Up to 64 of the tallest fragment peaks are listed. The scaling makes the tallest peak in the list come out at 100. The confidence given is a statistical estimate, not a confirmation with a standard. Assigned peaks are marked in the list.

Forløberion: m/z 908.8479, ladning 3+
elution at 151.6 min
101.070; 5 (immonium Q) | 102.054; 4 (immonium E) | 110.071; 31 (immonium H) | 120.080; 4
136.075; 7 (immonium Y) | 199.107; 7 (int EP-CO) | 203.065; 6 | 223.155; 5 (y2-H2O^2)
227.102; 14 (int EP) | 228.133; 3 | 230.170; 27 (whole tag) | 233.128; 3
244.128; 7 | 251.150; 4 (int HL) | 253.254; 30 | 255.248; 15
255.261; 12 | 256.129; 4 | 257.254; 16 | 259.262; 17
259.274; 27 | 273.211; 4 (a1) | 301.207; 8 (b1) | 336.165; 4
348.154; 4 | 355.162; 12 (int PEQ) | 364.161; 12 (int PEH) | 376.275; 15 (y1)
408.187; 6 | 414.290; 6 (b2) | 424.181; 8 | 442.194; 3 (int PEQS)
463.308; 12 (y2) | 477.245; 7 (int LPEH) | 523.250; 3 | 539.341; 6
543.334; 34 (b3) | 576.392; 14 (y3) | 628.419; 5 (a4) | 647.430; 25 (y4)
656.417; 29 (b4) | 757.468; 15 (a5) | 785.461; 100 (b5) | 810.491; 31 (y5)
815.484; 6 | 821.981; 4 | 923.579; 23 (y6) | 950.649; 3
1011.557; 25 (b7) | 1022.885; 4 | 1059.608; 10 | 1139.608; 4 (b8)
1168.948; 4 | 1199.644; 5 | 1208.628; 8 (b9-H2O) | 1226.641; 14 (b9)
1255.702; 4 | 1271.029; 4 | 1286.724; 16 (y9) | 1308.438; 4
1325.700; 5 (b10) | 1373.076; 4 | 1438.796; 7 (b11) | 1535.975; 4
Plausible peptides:
1. (tmt)-AIEIEPEQSVLPEHLYALSK(tmt) - secure, 99%
PTMs: a TMT 6/10/11-plex tag on the N-terminus and a TMT 6/10/11-plex tag on K20 | Formula: C119[13C]8H204N26[15N]2O37 | Monoisotopic mass: 2723.5151 Da | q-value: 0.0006 | Species: Mytilus galloprovincialis | Residues whose order the peaks leave open: P6-E7, P12-H14

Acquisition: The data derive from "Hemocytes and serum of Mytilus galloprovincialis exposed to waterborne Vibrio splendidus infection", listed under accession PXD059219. This sample is of Mytilus galloprovincialis origin. Mediterranean mussels were challenged with waterborne Vibrio splendidus for 24 hours and hemolymph proteomes were compared with unchallenged controls. Hemocytes and serum were analysed separately, each as a TMT 10-plex of 5 control and 5 infected pools, fractionated into 8 high-pH fractions. The sample: run type: fraction series; material: hemocytes; tmt mix: 5 control and 5 Vibrio splendidus infected pools; fraction: high pH fraction 5. Proteins were cut into peptides with trypsin. Spectra were acquired on LTQ Orbitrap Elite.